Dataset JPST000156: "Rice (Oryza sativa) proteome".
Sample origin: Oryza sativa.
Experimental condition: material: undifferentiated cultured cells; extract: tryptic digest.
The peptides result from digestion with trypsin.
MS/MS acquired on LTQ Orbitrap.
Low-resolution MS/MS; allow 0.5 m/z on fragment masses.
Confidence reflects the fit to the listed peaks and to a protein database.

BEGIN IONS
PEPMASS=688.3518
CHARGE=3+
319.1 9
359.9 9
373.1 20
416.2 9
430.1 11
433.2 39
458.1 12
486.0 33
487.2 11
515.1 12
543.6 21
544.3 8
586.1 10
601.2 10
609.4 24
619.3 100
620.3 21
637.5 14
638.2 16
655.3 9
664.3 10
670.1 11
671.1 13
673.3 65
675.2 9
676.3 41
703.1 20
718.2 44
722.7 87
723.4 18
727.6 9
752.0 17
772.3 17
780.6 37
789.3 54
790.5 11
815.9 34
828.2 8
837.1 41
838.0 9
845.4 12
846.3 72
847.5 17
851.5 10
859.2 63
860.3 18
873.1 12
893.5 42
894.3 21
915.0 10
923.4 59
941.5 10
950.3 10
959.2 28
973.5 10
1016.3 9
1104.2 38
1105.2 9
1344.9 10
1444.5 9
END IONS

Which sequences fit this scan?
VC[Carbamidomethyl]LLGC[Carbamidomethyl]GVSTGLGAVWNTAK (high)

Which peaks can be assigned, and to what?
y3 +TAK (319.1) | y4 +N (433.2) | y5 +W (619.3) | y6 +V (718.2) | y7 +A (789.3) | y8 +G (846.3) | y10 +GL (1016.3) | b3 +VC[Carbamidomethyl]L (373.1) | b4 +L (486.0) | b6 +GC[Carbamidomethyl] (703.1) | b8 +GV (859.2) | b11 +STG (1104.2) | b12++ +L (609.4) | b13++ +G (638.2) | b14++ +A (673.3) | b15 +V (1444.5) | b15++ (722.7) | b16++ +W (815.9) | b17++ +N (873.1) | b18++ +T (923.4) | y4-NH3 (416.2) | y5-H2O (601.2) | y7-NH3 (772.3) | y8-H2O (828.2) | y15-H2O++ (752.0) | y19-H2O++ (973.5) | b11-H2O++ (543.6) | b14-H2O++ (664.3) | a4 (458.1) | a6 (675.2) | b10-H2O++ or a5 (515.1) | b19++ or y9 (959.2) | b4 isotope (487.2) | y5 isotope (620.3) | y7 isotope (790.5) | y8 isotope (847.5) | b8 isotope (860.3) | b11 isotope (1105.2)

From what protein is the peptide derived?
Alcohol dehydrogenase class-3 (Os02g0815500, Q0DWH1), residues 174 to 193.